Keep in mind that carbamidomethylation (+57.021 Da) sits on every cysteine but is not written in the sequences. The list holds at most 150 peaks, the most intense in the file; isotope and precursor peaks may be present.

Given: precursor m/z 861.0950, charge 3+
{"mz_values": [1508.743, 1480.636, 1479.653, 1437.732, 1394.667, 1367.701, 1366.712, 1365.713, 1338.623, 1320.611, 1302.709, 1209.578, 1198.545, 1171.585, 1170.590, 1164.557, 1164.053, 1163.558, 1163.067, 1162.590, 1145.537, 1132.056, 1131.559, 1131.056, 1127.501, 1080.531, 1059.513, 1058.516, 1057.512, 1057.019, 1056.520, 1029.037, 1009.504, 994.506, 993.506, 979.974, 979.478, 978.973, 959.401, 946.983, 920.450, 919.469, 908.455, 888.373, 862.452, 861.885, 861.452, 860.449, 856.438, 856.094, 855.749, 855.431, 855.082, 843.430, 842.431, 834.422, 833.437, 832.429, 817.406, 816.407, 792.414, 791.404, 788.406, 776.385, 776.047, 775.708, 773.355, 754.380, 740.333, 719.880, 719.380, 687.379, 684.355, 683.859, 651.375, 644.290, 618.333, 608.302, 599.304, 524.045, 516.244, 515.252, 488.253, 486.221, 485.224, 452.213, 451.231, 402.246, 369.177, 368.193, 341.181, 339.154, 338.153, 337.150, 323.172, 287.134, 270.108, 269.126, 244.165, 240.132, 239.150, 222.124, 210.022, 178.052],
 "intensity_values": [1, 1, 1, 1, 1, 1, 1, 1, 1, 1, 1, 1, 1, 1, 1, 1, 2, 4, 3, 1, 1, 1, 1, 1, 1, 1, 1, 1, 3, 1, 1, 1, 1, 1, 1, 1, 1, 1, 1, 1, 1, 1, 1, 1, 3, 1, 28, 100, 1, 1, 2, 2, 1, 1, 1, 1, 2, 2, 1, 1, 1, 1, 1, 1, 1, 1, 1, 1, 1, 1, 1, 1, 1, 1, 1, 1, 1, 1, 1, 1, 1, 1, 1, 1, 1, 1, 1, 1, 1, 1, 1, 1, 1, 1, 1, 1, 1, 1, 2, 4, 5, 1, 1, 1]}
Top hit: QKPDGVFQEDAPVIHQ[+0.9840]EM[+15.9949]IGGLR
P(correct): 0.90
Precursor mass error: -0.4 ppm | Explained intensity: 21% | Protein match: Complement C3 (C3, P01024) | Residues: 1112-1134 | Order taken from the database: Q1-K2, P3-V6, F7-E9, P12-V13, E17-I19, G20-R23
Matched peaks: {"402.246": "y4", "791.404": "y7", "920.450": "y8", "1057.512": "y9", "1170.590": "y10", "1366.712": "y12", "683.859": "y12++", "1437.732": "y13", "719.380": "y13++", "978.973": "y17++", "1163.067": "y21++", "775.708": "y21+++", "515.252": "b9++", "323.172": "y6-NH3++", "993.506": "y9-CH4SO", "1302.709": "y12-CH4SO", "687.379": "y13-CH4SO++", "1131.056": "y21-CH4SO++", "239.150": "b2-H2O", "240.132": "b2-NH3", "451.231": "b4-H2O", "452.213": "b4-NH3", "608.302": "b6-NH3", "754.380": "b7-H2O", "1127.501": "b10-NH3", "1198.545": "b11-NH3", "1394.667": "b13-NH3", "855.082": "precursor-H2O+++", "855.431": "precursor-NH3+++", "270.108": "PDG internal", "341.181": "KPD internal", "369.177": "PDGV internal", "516.244": "PDGVF internal", "684.355": "y12++ iso1", "719.880": "y13++ iso1", "776.047": "y21+++ iso1", "776.385": "y21+++ iso2", "792.414": "y7 iso1", "979.478": "y17++ iso1", "979.974": "y17++ iso2", "994.506": "y9-CH4SO iso1", "1058.516": "y9 iso1", "1059.513": "y9 iso2", "1131.559": "y21-CH4SO++ iso1", "1132.056": "y21-CH4SO++ iso2", "1171.585": "y10 iso1"}

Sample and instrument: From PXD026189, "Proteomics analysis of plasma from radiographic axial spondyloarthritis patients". The biological material was derived from Homo sapiens. Experimental condition: material: depleted plasma; treatment: adalimumab; clinical group: axial spondyloarthritis, responder. Enzyme: trypsin. Spectrometer: Q Exactive HF.